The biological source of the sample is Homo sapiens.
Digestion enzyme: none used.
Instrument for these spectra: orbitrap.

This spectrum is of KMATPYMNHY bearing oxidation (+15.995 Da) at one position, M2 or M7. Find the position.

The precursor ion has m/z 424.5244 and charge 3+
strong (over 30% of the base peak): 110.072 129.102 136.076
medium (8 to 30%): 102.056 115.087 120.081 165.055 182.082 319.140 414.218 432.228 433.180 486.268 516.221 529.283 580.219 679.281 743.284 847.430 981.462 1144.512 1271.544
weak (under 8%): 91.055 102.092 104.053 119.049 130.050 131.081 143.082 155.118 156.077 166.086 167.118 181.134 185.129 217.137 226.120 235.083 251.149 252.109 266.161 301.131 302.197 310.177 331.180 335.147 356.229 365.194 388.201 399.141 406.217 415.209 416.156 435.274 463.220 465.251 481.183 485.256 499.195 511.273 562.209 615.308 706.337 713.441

Site assignment: M7 (KMATPYM(+15.99)NHY). A modification at M7 accounts for b4 at 432.228, y4 at 580.219 and y5 at 743.284, whereas one at M2 does not.

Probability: 0.99
Peak labels: imm(M) 104.053 | imm(H) 110.072 | imm(Y) 136.076 | y1 182.082 | int. NH 252.109 | y2-H2O 301.131 | y2 319.140 | b3 331.180 | b4-H2O 414.218 | y3-NH3 416.156 | b4 432.228 | y3 433.180 | b5-H2O 511.273 | y4-CH4SO 516.221 | b5 529.283 | y4-H2O 562.209 | y4 580.219 | y5-CH4SO 679.281 | y5 743.284